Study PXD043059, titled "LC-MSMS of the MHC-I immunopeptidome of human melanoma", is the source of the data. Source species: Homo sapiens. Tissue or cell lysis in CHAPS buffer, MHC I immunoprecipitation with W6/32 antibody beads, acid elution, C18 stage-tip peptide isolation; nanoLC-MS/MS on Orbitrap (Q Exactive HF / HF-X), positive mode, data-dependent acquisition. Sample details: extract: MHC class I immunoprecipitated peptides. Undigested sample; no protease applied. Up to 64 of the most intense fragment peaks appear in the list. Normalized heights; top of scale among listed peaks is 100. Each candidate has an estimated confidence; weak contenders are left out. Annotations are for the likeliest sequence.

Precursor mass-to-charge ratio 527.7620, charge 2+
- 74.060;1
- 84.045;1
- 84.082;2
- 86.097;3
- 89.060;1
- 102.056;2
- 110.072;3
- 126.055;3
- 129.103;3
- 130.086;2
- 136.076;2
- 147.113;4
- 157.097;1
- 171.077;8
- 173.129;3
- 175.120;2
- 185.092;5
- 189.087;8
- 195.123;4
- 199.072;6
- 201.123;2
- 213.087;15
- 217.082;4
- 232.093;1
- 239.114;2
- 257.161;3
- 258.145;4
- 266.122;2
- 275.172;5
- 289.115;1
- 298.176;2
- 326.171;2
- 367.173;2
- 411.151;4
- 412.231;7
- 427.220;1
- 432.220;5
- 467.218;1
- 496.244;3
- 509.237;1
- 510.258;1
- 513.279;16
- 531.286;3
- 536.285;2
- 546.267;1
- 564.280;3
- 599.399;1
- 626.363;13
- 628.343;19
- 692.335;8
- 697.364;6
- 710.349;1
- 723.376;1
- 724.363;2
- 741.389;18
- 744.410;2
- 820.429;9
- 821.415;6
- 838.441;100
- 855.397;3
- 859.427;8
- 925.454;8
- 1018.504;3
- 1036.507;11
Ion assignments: 147.11 = y1 | 275.17 = y2 | 412.23 = y3 | 513.28 = y4 | 626.36 = y5 | 741.39 = y6 | 838.44 = y7 | 217.08 = b2 | 129.10 = y1-H2O | 130.09 = y1-NH3 | 257.16 = y2-H2O | 258.15 = y2-NH3 | 723.38 = y6-H2O | 724.36 = y6-NH3 | 820.43 = y7-H2O | 821.42 = y7-NH3 | 199.07 = b2-H2O | 411.15 = b4-H2O | 102.06 = a1 | 189.09 = a2 | 157.10 = int SP-CO | 185.09 = int SP | 213.09 = int PD | 239.11 = int TH | 266.12 = int HQ | 326.17 = int PDI | 367.17 = int THQ | 427.22 = int PDIT | 564.28 = int PDITH | 692.34 = int PDITHQ | 74.06 = Imm-T | 84.05 = Imm-E-H2O | 84.08 = Imm-K-NH3 | 86.10 = Imm-L/I | 110.07 = Imm-H
Rank 1: ESPDITHQK, 99%
Precursor error: +0.3 ppm | Share of listed intensity explained: 71% | Bond coverage: 7 of 8 | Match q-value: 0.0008 | Organism: Homo sapiens | Measured neutral mass: 1053.509 Da | Residues the ladder does not order: E1-S2